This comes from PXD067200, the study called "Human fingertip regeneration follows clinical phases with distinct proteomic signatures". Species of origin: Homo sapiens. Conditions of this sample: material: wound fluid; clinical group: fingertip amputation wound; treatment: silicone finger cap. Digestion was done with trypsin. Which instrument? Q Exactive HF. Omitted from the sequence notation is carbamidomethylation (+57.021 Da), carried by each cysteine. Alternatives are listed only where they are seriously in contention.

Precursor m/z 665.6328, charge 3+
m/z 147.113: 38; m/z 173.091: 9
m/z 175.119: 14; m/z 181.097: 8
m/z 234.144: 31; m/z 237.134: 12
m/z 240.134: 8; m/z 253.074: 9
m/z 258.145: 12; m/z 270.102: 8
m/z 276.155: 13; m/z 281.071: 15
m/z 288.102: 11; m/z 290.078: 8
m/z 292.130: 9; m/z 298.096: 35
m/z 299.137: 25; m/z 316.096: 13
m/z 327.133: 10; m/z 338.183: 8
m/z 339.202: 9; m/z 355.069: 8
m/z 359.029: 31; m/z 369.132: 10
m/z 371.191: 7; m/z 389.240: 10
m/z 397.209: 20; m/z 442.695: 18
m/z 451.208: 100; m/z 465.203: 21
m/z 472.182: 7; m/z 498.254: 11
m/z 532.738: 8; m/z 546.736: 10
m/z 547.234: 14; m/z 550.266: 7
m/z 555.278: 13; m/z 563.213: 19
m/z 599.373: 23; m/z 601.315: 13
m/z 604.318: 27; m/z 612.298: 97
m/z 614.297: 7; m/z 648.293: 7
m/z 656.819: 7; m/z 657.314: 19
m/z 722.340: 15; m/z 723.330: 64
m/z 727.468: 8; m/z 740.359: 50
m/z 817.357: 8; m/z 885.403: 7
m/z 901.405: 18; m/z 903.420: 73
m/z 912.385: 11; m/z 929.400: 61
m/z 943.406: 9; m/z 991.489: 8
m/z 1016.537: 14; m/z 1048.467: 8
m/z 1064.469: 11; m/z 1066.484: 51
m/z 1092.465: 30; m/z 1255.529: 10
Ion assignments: 147.11 (y1 +K) | 234.14 (y2 +S) | 397.21 (y3 +Y) | 498.25 (y4 +T) | 555.28 (y5 +G) | 612.30 (y6 +G) | 740.36 (y7 +Q) | 903.42 (y8 +Y) | 1066.48 (y9 +Y) | 298.10 (b2 +CH) | 369.13 (b3 +A) | 563.21 (b5 +GH) | 929.40 (b9) | 465.20 (b9++) | 1092.47 (b10 +Y) | 546.74 (b10++) | 1255.53 (b11 +Y) | 722.34 (y7-H2O) | 723.33 (y7-NH3) | 885.40 (y8-H2O) | 1048.47 (y9-H2O) | 270.10 (a2) | 901.41 (a9) | 1064.47 (a10) | 292.13 (int. YQ) | 299.14 (int. YY-CO) | 327.13 (int. YY)
Peptide: CHAGHLN(-17.03)GVYYQGGTYSK (0.70)